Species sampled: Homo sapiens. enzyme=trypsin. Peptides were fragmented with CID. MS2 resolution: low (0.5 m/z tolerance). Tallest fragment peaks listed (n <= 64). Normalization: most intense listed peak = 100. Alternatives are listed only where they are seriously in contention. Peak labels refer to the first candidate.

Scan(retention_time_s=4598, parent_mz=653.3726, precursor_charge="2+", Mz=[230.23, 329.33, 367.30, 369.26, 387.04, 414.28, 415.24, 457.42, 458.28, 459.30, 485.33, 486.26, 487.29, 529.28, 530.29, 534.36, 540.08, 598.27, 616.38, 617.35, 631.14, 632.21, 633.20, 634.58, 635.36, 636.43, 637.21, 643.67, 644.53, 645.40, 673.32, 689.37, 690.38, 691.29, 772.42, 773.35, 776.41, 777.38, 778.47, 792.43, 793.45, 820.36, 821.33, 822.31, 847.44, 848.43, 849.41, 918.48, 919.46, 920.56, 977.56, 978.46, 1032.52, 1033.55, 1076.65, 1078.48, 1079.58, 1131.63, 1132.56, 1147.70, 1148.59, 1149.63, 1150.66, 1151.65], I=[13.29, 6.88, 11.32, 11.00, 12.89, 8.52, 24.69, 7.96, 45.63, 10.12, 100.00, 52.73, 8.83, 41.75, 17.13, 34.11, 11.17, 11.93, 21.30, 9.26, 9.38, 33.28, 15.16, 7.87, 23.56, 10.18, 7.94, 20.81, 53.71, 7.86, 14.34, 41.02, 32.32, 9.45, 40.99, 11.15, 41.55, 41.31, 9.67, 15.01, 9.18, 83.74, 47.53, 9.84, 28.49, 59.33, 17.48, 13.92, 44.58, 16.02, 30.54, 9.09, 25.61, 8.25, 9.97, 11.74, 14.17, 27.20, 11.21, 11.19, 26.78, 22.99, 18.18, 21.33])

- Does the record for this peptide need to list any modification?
  Yes. On the peptide: a TMT 6/10/11-plex tag on the N-terminus.

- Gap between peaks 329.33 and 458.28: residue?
  The observed gap, 128.95, agrees with the residue mass of glutamate (E), 129.04.

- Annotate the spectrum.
  y7	848.43
precursor-H2O++	644.53
b2	458.28
b6	919.46
b5	772.42
y4	534.36
y8	977.56
b8	1131.63
b7	1032.52
y7 M+1	849.41
b6 M+1	920.56
b8 M+1	1132.56
b5 M+1	773.35
y3-H2O	369.26
b2 M+1	459.30
y8 M+1	978.46
b7 M+1	1033.55
b1	329.33

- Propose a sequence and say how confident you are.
  (tmt)-VEGQEFIVR - 99%

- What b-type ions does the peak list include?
  b1, b2, b5, b6, b7 and b8.